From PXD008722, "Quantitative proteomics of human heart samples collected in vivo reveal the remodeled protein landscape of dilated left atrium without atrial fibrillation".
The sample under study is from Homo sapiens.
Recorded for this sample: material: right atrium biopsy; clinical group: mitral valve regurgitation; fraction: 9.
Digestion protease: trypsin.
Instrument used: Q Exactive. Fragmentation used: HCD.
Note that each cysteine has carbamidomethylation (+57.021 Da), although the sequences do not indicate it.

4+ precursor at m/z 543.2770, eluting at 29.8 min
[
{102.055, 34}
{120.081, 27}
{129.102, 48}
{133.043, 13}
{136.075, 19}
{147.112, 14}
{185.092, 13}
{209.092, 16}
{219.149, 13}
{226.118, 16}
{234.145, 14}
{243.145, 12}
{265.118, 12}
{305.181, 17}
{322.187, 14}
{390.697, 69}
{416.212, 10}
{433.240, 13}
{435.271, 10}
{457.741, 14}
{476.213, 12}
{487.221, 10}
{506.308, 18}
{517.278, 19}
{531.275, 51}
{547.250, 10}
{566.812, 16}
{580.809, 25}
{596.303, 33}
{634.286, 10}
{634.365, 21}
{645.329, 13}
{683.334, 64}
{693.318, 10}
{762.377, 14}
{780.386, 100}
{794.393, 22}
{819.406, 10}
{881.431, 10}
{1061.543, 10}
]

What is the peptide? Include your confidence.
NKGKPM[Oxidation]LEFVETPSYQASK
ID confidence: 0.99
Other candidates: none

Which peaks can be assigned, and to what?
780.39 (y7), 390.70 (y7++), 683.33 (y6), 531.28 (b9++), 129.10 (y1-H2O), 102.06 (imm(E)), 596.30 (y5), 120.08 (imm(F)), 580.81 (b10++), 136.08 (imm(Y)), 305.18 (y3), 226.12 (b2-NH3), 234.15 (y2), 457.74 (b8++), 147.11 (y1), 762.38 (y7-H2O), 645.33 (b11++), 185.09 (PS internal), 433.24 (y4), 243.15 (b2), 476.21 (PSYQ internal), 487.22 (PM[Oxidation]LE internal), 547.25 (PSYQA internal), 416.21 (y4-NH3), 634.29 (PM[Oxidation]LEF internal), 1061.54 (b9), 881.43 (y8)
Apparently also in the isolation window: EYCQAIFR [z=2] - 322.19 (y2), 435.27 (y3), 506.31 (y4), 634.37 (y5), 794.39 (y6)